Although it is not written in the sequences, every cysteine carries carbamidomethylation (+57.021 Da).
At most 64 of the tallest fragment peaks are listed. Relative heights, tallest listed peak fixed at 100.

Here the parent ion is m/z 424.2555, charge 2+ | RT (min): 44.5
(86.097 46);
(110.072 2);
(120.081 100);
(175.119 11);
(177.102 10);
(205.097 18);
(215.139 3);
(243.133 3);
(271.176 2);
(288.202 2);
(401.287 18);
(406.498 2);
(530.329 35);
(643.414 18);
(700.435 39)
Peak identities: 175.119 (y1), 288.202 (y2), 401.287 (y3), 530.329 (y4), 643.414 (y5), 700.435 (y6), 205.097 (b2), 271.176 (y2-NH3), 177.102 (a2), 215.139 (int. LE-CO), 243.133 (int. LE), 86.097 (L/I immonium), 120.081 (F immonium)
Candidates: {"FGLEIIR": "99%"}
PTMs: none
Backbone bonds with an ion: 6 of 6
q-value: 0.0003
Protein match: Leucine--tRNA ligase (leuS, A0A9R0P7W3)
Residues: 436-442
Taxon: Amycolatopsis mediterranei
Observed mass: 846.496 Da
Stretches of unproven order: none

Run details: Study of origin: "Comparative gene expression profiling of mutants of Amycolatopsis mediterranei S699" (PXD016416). Sample organism: Amycolatopsis mediterranei S699. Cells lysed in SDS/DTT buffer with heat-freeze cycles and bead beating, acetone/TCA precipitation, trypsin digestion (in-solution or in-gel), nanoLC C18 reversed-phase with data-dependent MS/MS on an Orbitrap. The sample: material: cells. Protein digestion was performed with trypsin. Acquired on Q Exactive.